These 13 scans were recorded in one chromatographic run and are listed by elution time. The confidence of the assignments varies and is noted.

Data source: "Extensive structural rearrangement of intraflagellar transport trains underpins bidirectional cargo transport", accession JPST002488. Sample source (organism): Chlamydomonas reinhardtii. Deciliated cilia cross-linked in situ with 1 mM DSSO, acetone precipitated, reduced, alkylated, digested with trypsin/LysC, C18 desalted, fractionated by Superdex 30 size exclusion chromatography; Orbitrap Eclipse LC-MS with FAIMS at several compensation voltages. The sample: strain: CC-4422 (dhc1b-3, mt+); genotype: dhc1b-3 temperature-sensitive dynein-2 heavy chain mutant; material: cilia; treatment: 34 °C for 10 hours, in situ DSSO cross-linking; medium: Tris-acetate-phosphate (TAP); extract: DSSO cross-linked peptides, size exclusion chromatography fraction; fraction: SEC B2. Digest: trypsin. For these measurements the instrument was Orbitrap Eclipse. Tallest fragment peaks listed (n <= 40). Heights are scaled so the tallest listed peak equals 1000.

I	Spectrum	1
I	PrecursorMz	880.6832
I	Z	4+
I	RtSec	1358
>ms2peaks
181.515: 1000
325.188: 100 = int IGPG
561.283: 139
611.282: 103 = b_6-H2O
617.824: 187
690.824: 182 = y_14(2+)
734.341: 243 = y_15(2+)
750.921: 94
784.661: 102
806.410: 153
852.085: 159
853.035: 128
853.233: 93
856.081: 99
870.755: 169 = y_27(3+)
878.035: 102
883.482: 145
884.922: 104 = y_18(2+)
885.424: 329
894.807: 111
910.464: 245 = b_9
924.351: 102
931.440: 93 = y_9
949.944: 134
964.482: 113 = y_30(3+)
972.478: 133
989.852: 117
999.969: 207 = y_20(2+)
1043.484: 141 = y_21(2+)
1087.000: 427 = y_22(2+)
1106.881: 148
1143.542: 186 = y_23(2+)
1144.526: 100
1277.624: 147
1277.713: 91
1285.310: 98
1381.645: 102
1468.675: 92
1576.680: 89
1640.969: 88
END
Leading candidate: QQLGDSPAIGPGLLSSTETSLSPASGHAGGSYPHSR
Probability: 90%
Competing matches: none
Mass error: +0.3 ppm | Share of listed intensity explained: 35% | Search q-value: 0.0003 | Stretches of unproven order: Q1-S6, P7-I9, G10-L13, T17-E18, T19-L21, P23-H27, A28-R36

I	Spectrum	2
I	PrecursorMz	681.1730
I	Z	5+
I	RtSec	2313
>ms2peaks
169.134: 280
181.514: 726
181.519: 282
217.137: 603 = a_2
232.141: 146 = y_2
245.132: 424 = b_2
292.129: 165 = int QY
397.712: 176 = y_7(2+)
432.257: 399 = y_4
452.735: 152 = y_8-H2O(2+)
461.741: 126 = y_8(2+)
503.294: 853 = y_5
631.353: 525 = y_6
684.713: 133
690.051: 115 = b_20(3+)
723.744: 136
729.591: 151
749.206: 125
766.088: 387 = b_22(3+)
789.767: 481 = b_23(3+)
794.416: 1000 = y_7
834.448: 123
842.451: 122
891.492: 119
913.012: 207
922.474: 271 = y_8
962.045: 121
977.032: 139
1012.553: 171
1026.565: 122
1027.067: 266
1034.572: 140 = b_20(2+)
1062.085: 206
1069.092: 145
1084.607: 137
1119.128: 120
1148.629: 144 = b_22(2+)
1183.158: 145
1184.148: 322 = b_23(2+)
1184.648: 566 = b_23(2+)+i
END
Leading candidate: LMVSGVLPPHKVDARPLEGAVEALQYQATVGR
Probability: 90%
Competing matches: none
Mass error: -0.1 ppm | Share of listed intensity explained: 64% | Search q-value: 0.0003 | Stretches of unproven order: L1-M2, V3-A20, V21-E22, T29-V30, G31-R32

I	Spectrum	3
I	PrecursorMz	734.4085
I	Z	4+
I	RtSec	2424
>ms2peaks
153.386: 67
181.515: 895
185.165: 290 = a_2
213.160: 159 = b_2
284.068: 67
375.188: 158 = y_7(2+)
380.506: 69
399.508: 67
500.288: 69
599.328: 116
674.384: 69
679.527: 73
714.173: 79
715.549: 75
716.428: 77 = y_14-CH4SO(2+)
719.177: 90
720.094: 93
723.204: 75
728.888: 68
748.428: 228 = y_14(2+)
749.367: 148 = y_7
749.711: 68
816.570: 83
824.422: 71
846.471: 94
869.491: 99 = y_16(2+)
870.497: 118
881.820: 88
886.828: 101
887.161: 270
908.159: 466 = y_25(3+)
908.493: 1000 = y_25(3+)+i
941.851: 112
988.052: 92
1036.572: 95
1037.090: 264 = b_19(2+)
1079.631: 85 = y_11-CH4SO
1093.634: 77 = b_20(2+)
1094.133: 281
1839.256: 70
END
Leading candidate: LVGESLDRDVIIEPVRAPLIPGMM[+15.9949]AVK
Probability: 30%
Competing matches: LVGESLDRDVIIEPVRAPLIPGM[+15.9949]MAVK (prob. 30%)

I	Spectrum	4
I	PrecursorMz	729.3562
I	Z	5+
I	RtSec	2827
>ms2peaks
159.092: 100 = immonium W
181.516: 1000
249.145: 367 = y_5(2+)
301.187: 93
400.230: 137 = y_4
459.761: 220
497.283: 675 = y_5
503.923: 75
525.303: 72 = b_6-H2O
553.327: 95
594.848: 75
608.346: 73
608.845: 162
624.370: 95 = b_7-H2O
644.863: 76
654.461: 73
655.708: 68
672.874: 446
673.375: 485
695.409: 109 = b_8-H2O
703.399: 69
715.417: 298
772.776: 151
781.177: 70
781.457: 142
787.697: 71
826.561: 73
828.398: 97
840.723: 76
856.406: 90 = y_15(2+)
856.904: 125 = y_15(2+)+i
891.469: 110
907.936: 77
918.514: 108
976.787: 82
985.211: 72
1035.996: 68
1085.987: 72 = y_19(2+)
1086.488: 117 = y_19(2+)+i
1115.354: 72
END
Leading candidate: ISAATVVAPSDLFSLNDETGELERAEDWEPPAGR
Probability: 60%
Competing matches: none

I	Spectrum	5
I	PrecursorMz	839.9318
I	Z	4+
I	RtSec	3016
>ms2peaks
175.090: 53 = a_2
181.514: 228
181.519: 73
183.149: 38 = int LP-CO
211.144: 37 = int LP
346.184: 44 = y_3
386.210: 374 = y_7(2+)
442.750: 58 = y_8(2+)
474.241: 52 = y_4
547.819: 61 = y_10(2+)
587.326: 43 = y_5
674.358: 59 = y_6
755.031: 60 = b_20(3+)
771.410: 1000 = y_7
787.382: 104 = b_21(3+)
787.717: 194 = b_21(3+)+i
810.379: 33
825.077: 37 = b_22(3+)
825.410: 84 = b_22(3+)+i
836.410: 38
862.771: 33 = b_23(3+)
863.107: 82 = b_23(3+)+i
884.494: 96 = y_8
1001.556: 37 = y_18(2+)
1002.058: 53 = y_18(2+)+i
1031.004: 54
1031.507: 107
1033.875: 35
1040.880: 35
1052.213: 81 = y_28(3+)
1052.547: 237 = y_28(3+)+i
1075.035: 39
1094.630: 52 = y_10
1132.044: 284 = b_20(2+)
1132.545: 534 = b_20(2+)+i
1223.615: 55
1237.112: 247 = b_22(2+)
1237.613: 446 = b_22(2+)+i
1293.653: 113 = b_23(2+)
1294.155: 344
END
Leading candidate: AMGFQDSDRVFTPDRLPLTDPLLPSIQGNR
Probability: 90%
Competing matches: none
Mass error: -0.1 ppm | Share of listed intensity explained: 81% | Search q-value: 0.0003 | Stretches of unproven order: A1-M2, G3-T12, P13-D20, G28-R30

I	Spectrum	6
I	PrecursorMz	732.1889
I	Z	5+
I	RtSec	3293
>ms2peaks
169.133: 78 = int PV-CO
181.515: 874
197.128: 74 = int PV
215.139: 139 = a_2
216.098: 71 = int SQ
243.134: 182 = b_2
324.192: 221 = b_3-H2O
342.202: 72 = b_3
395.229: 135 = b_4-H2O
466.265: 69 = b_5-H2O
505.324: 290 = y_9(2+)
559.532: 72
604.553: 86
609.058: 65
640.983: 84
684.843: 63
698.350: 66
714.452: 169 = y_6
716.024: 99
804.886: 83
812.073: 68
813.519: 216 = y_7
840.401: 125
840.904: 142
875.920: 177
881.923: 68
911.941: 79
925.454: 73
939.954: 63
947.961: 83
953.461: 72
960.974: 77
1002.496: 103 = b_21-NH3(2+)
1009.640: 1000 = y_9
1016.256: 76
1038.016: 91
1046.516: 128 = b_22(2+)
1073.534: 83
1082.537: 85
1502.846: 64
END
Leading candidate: ELVAAGADVSAKDNDGHSALVAAAQASQPVVAELLLR
Probability: 60%
Competing matches: none

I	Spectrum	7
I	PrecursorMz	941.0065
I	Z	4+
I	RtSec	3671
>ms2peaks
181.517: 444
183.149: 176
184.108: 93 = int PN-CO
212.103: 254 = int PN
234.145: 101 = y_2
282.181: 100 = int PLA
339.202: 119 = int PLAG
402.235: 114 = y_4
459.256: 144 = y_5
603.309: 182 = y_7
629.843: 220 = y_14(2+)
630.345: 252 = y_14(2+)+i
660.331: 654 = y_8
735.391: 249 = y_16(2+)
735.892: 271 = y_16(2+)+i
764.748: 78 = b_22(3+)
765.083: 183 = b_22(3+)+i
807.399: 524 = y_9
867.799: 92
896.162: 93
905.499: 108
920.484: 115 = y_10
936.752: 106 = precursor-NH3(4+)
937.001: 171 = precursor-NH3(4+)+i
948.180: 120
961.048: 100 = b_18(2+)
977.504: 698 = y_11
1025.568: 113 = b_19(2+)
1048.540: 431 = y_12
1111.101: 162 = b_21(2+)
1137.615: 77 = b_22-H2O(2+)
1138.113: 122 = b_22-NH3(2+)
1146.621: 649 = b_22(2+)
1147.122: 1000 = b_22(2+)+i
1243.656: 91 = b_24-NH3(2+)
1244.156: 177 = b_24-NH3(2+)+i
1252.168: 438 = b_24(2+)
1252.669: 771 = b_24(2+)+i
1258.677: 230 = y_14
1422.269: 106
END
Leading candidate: IFKNSIQLAEGVTVGHLLEGNAPNPLAGLFGGSGPASK
Probability: 90%
Competing matches: none
Mass error: +0.6 ppm | Share of listed intensity explained: 89% | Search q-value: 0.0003 | Stretches of unproven order: I1-L18, G20-N21, P23-N24, P25-L26, G32-S33, P35-A36, S37-K38

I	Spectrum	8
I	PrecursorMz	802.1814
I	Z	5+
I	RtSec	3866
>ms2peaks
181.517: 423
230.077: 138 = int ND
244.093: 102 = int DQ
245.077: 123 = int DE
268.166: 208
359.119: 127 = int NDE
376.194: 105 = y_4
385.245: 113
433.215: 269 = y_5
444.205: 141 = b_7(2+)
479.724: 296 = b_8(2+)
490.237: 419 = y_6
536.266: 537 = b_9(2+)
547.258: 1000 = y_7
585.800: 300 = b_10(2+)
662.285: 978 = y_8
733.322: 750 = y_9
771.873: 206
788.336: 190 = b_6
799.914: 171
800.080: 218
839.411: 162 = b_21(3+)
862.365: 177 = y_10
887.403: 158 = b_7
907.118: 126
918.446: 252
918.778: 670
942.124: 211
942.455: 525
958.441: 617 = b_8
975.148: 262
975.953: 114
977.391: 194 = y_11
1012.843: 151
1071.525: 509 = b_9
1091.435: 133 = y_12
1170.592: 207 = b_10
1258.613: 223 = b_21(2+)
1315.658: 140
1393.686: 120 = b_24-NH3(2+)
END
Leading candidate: VRDQC[+57.0215]EVALVQNEITNIFRDDLSSLNDEADGGGGGSR
Probability: 90%
Competing matches: none
Mass error: -0.4 ppm | Share of listed intensity explained: 68% | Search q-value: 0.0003 | Stretches of unproven order: V1-E6, Q11-D21, L22-L25, G34-R37

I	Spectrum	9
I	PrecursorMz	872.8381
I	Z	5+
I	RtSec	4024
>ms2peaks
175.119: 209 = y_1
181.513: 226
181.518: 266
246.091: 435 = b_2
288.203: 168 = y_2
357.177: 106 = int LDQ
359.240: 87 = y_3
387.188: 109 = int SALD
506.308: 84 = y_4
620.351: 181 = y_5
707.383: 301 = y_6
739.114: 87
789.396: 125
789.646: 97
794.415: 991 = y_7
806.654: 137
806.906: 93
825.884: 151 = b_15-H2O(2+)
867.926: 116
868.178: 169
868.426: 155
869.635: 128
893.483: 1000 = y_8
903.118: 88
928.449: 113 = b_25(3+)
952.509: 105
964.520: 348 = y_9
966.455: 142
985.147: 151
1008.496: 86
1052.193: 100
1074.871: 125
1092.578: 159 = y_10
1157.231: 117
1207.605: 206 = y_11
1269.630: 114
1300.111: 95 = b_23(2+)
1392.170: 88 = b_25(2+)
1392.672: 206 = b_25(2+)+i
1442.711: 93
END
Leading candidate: MNPEESSAHLLIC[+57.0215]SVYVAQDKPELAVSALDQAVSSNFAIR
Probability: 90%
Competing matches: none
Mass error: +0.6 ppm | Share of listed intensity explained: 65% | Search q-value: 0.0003 | Stretches of unproven order: M1-N2, P3-E23, L24-A25, V26-L29

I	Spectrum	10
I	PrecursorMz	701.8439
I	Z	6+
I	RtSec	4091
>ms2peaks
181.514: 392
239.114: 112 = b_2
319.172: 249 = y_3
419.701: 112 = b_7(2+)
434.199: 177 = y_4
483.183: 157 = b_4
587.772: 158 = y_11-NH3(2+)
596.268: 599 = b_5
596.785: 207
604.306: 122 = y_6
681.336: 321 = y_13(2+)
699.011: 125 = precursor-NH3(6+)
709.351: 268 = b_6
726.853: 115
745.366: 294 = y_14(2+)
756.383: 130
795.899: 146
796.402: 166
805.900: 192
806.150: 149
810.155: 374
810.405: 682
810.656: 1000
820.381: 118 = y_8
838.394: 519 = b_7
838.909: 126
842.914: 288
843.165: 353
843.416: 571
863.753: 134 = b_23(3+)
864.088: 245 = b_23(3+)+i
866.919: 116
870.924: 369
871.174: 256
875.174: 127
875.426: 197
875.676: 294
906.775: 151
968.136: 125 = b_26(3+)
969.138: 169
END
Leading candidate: THDELLEMGSAALHEINEKLEEVQQGIQDKTDGLDGSR
Probability: 90%
Competing matches: none
Mass error: +0.4 ppm | Share of listed intensity explained: 37% | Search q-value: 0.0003 | Stretches of unproven order: T1-H2, D3-E4, M8-V23, I27-K30, T31-D32, G33-L34, G36-R38

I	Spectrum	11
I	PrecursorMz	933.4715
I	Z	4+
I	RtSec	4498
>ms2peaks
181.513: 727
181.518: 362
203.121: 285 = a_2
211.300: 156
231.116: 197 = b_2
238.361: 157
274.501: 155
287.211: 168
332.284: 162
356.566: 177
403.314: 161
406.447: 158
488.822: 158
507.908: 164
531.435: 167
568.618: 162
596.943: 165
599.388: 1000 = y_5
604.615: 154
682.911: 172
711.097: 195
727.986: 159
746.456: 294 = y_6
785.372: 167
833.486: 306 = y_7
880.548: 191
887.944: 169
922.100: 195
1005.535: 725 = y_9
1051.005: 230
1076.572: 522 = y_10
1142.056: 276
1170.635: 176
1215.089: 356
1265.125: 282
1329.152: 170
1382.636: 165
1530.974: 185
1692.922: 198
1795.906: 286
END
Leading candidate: VMVVPRPELEGFFEFSPDFGFVQAGDSFPITIR
Probability: 60%
Competing matches: none

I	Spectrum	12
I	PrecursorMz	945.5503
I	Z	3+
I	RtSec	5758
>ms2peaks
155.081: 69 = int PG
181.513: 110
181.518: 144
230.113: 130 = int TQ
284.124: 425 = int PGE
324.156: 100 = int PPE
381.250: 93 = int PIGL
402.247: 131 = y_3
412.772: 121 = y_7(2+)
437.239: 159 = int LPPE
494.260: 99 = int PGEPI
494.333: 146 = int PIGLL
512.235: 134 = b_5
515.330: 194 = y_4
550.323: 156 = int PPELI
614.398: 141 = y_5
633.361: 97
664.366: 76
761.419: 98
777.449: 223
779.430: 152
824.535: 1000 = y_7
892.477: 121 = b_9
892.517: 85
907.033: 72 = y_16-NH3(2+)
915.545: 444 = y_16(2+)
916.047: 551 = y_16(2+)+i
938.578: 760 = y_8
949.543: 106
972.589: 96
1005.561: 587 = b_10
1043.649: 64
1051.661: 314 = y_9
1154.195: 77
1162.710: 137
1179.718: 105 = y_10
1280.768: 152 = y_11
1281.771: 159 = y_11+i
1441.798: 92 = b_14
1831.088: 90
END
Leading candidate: DLPGEPIGLLPPELITQLNPIVINIR
Probability: 90%
Competing matches: none
Mass error: -0.9 ppm | Share of listed intensity explained: 81% | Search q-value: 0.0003 | Stretches of unproven order: D1-E5, P6-L9, P11-L14, P20-I21, N24-R26

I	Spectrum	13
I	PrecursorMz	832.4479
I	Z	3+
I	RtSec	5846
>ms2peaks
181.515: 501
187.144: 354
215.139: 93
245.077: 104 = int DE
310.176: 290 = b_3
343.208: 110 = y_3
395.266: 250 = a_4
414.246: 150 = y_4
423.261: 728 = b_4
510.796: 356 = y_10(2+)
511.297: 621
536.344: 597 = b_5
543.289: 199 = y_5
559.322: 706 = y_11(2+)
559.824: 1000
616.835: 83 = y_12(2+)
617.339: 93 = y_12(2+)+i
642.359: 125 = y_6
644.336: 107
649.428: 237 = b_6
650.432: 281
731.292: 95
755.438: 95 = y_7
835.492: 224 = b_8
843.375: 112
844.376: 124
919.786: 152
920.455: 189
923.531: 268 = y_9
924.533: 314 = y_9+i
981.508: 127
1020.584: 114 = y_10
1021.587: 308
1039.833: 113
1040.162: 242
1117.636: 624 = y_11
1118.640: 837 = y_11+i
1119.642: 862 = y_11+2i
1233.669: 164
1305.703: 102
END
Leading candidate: [-17.0265]-QVVLLLDALDEADPPPALVEAPAR
Probability: 99%
Competing matches: none
Mass error: -4.0 ppm | Share of listed intensity explained: 61% | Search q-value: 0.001 | Stretches of unproven order: Q1-V3, D7-A8, L9-A12, P16-A17, P22-R24